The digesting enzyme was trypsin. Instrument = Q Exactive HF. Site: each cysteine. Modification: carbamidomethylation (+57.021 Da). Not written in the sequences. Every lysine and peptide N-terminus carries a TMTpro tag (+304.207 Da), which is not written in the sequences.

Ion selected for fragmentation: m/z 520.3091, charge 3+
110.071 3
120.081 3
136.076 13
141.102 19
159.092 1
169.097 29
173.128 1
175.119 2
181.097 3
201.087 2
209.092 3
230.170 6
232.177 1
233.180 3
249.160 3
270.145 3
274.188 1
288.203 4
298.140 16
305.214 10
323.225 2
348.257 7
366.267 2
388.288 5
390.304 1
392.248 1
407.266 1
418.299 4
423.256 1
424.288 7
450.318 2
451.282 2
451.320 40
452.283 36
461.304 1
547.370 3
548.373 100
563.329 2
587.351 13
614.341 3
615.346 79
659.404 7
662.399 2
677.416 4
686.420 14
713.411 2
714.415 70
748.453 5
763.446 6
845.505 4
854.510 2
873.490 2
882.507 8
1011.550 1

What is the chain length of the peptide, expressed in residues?
Peptide length = 8 residues.

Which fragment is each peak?
451.320 (y1) | 548.373 (y2) | 677.416 (y3) | 748.453 (y4) | 845.505 (y5) | 423.256 (y5++) | 452.283 (b1) | 615.346 (b2) | 714.415 (b3) | 882.507 (b5) | 1011.550 (b6) | 659.404 (y3-H2O) | 424.288 (a1) | 587.351 (a2) | 686.420 (a3) | 854.510 (a5) | 141.102 (int. PA-CO) | 169.097 (int. PA) | 201.087 (int. AE) | 298.140 (int. PAE) | 120.081 (Imm-F) | 136.076 (Imm-Y) | 305.214 (cleaved tag)

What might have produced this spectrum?
FYVPAEPK (0.99)

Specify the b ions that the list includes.
b1, b2, b3, b5 and b6.

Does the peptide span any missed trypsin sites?
Count: 0.

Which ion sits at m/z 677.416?
Ion y3 is the peak at m/z 677.416: the last 3 residues (EPK), charge 1+.